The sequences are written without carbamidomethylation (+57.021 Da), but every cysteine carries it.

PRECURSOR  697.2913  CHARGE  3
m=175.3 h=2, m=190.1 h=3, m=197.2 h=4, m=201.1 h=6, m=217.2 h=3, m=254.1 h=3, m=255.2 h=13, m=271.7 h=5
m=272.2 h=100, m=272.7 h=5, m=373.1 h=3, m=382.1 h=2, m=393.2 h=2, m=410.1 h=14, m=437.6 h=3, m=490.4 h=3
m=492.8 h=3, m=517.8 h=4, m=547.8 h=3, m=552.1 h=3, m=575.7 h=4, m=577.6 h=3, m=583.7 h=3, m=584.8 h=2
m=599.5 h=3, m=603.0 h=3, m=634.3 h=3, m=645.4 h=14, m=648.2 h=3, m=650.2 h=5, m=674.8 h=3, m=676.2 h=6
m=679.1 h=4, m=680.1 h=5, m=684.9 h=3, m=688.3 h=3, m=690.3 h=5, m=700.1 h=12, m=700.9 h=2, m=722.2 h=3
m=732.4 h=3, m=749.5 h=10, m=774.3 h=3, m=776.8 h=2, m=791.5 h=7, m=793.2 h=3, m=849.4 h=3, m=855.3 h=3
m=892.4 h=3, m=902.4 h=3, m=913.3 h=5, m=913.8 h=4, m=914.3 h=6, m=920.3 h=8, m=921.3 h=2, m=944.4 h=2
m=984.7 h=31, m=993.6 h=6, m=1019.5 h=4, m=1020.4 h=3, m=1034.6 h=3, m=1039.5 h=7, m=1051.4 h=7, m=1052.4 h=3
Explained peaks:
y6+ 690.3
y7+ +T 791.5
y8+ +T 892.4
y9+ +F 1039.5
b7+ 849.4
b8+ +A 920.3
b9+ +M 1051.4
b8-H2O+ 902.4
b8+ M+1 921.3
b9+ M+1 1052.4
Best hit: KDEMDDDAMFTTLGEEDK [high, 90%]
Calculated mass: 2088.8504 Da
Matched intensity: 11%
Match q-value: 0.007
Taxon: Mus musculus
Precursor neutral mass: 2088.852 Da
Order not shown by the fragments: K1-D7, L13-K18

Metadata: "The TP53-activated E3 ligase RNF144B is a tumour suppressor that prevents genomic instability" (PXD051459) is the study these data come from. Taxonomy: Mus musculus. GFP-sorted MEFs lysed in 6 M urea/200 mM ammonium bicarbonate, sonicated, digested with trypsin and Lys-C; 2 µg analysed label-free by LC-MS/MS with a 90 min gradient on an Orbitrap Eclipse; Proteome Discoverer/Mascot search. The sample: material: oncogene-expressing (E1A, HRas G12V) mouse embryonic fibroblasts; genotype: control shRNA (Renilla); medium: DMEM with 10% FBS. For digestion, trypsin was used. Recorded with HCD fragmentation (instrument: Orbitrap Eclipse). Fragments were measured at unit resolution, so match them within 0.5 m/z.